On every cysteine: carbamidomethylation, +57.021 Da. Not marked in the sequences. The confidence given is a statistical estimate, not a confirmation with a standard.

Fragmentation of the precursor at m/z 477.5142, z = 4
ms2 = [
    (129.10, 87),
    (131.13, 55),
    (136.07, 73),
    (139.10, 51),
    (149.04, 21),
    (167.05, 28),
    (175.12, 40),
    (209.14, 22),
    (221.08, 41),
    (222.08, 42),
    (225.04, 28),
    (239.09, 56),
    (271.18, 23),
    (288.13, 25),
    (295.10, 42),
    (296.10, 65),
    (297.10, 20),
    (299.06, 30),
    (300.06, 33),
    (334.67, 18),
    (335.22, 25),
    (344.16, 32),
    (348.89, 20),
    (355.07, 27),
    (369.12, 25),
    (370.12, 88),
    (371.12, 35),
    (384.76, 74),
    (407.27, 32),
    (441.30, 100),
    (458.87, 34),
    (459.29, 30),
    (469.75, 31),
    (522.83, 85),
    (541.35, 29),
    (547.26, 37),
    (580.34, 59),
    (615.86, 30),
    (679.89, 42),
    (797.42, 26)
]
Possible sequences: {"CM(ox)LKGAADYLVKPLRR": "confident"}
Formula: C83H143N25O22S2
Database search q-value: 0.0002
Neutral mass: 1906.028 Da
Labelled peaks: {"y1": 175.12, "y4": 541.35, "y4^2+": 271.18, "y5^2+": 335.22, "y6^2+": 384.76, "y7^2+": 441.30, "y8^2+": 522.83, "y8^3+": 348.89, "y9^2+": 580.34, "y10^2+": 615.86, "y12^2+": 679.89, "immonium Y": 136.07}

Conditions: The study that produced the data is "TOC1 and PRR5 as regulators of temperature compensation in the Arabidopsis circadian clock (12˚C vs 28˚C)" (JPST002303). Sample species: Arabidopsis thaliana. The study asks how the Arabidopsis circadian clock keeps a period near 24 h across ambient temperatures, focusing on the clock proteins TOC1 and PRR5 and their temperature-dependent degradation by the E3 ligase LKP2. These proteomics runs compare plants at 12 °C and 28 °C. Cleaved with trypsin. Tandem mass spectra were obtained on Orbitrap Exploris 480 by means of HCD fragmentation.